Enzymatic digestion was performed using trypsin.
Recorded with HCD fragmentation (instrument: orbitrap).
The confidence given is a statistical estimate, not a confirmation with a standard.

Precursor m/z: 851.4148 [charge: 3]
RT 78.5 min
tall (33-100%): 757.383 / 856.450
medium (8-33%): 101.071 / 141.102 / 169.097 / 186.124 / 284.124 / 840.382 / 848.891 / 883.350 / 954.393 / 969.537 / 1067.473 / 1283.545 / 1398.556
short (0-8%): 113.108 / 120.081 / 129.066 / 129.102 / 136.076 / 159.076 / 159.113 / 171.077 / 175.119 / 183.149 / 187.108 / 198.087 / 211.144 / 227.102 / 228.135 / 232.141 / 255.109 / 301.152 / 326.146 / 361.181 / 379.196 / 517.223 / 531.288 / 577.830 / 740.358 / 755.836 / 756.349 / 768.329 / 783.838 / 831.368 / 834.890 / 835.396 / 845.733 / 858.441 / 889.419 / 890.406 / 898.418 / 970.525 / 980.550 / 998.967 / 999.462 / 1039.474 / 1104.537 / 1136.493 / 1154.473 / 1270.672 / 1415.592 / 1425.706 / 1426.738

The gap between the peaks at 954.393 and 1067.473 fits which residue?
Subtraction gives 113.080, which matches the residue mass of leucine or isoleucine (L/I) (113.084).

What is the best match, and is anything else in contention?
DRYFADDALSEDK(+57.02)LVPEGIEGR
Posterior probability: 0.90
Close rivals: none close

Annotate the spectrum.
y7	757.383
y8	856.450
b14^2	848.891
y9	969.537
int(PEG)	284.124
b9	1067.473
b7	883.350
b8	954.393
b12	1398.556
b14-NH3^2	840.382
b11	1283.545
y2	232.141
b15^2	898.418
b6	768.329
imm. Y	136.076
y1	175.119
y5	531.288
imm. F	120.081
y7^2	379.196
y7-NH3	740.358
int(DK(+57.02))	301.152
y10^2	577.830
p-NH3^3	845.733
b2-NH3	255.109
b13-NH3^2	783.838
int(SEDK(+57.02))	517.223
int(PE)	227.102
y3	361.181
b15-H2O^2	889.419
b10-H2O	1136.493

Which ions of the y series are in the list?
y1, y2, y3, y5, y7, y8, y9 and y10.